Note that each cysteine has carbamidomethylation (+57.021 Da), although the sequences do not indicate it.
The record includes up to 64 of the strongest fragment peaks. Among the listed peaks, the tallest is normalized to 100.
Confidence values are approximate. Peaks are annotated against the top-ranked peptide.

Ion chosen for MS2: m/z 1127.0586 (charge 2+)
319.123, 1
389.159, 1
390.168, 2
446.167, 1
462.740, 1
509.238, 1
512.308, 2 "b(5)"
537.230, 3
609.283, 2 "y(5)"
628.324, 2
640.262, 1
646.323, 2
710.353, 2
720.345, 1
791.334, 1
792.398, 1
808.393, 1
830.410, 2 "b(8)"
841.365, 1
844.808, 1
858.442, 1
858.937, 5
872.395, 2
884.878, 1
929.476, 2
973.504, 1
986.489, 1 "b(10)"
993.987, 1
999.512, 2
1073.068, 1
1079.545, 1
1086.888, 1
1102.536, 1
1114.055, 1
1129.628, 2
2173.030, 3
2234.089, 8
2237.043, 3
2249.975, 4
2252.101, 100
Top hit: ILDVACGTGVDSIMLVEEGFK 0.60 or anything else 0.40
Precursor neutral mass: 2252.103 Da

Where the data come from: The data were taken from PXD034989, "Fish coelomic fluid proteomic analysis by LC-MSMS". enzyme=trypsin. Note that the instrument was timsTOF Pro.